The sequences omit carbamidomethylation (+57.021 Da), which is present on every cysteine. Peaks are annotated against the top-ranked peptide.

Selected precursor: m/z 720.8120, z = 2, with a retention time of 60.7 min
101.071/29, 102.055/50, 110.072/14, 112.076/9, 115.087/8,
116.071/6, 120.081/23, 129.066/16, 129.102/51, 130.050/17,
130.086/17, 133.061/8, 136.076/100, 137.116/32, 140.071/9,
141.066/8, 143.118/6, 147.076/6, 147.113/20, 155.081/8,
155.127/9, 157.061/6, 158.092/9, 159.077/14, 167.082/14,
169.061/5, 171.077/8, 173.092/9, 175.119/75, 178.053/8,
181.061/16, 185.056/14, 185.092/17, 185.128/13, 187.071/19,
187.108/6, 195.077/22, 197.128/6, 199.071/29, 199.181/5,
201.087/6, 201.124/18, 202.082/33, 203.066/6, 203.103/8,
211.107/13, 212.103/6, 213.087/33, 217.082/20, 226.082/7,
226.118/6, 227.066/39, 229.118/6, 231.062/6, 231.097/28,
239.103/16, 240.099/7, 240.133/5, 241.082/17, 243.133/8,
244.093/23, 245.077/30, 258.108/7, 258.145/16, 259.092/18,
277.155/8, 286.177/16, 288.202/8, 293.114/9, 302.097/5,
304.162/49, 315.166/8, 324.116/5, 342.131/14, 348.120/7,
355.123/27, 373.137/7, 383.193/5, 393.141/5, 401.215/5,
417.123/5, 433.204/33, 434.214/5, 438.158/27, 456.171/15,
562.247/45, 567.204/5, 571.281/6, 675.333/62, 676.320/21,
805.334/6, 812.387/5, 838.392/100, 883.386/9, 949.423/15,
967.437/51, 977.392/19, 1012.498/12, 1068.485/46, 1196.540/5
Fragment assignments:
y1 175.119
y2 304.162
y3 433.204
y4 562.247
y5 675.333
y6 838.392
y7 967.437
y8 1068.485
y9 1196.540
b2 245.077
b3 373.137
y1-NH3 158.092
y7-H2O 949.423
b2-H2O 227.066
b3-H2O 355.123
b4-H2O 456.171
a1 102.055
a2 217.082
int(TE-CO) 203.103
int(TE-H2O) 213.087
int(TE) 231.097
int(EE-H2O) 241.082
int(LE) 243.133
int(DQ) 244.093
int(EE) 259.092
int(YL) 277.155
int(EY) 293.114
imm. Q 101.071
imm. Y 136.076
Rank 1: EDQTEYLEEQ[Deamidated]R
Chance of being right: 0.99
Mods: deamidation on Q10; Mass error: +2.9 ppm; Explained intensity: 53%; Protein: Heat shock protein HSP 90-alpha A2 (HSP90AA2P, Q14568); Taxon: Homo sapiens; Observed mass: 1439.609 Da; Stretches of unproven order: E1-D2

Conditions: Species sampled: Homo sapiens. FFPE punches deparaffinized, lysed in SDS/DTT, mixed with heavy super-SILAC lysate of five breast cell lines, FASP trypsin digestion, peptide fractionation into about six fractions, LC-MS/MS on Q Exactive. Recorded for this sample: material: breast tumour tissue (FFPE) spiked with super-SILAC mix. Digestion: trypsin. Fragmentation was done with HCD.